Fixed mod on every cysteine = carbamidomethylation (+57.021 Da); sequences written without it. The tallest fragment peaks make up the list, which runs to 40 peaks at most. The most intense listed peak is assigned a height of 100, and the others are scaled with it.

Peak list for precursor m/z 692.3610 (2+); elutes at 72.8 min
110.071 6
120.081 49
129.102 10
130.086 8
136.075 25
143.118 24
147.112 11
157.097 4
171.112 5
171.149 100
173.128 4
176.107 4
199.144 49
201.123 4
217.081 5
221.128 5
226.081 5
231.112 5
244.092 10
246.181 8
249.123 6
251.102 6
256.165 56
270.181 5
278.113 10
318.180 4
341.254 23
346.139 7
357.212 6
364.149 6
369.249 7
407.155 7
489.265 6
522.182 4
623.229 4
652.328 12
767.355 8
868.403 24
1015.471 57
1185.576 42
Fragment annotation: 171.15: a2, 1015.47: y8, 256.17: b3, 199.14: b2, 120.08: imm F, 1185.58: y10, 136.08: imm Y, 143.12: int(GI-28), 868.40: y7, 341.25: a4, 652.33: y5, 147.11: y1, 244.09: int(NE), 129.10: y1-18, 278.11: int(YN), 130.09: y1-17, 246.18: y2, 767.36: y6, 407.16: int(YNE), 369.25: b4, 346.14: int(FTD-18), 357.21: y3-18, 489.27: y4, 364.15: int(FTD), 249.12: int(FT), 171.11: int(GI), 231.11: int(FT-18), 217.08: int(TD), 270.18: int(VGI), 221.13: int(FT-28), 226.08: int(NE-18), 318.18: int(GIF), 157.10: int(VG), 522.18: int(DYNE)
Match: VVGIFTDYNEVK (99%)
Mods: none
Formula: C64H98N14O20
Precursor error: -0.5 ppm
Explained intensity: 96%
Bond coverage: 9 of 11
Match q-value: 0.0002
Protein match: ribonuclease H (Bm4580, A0A0H5RZT3)
Species: Brugia malayi
Neutral mass: 1382.707 Da
Stretches of unproven order: N9-E10

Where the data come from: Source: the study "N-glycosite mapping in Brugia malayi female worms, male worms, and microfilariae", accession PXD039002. The material is from Brugia malayi. Experimental condition: material: microfilariae; time: microfilariae; treatment: PNGase F deglycosylation in 18O water; extract: total tryptic peptides (no enrichment). Digestion protease: trypsin. Instrument: Q Exactive, HCD.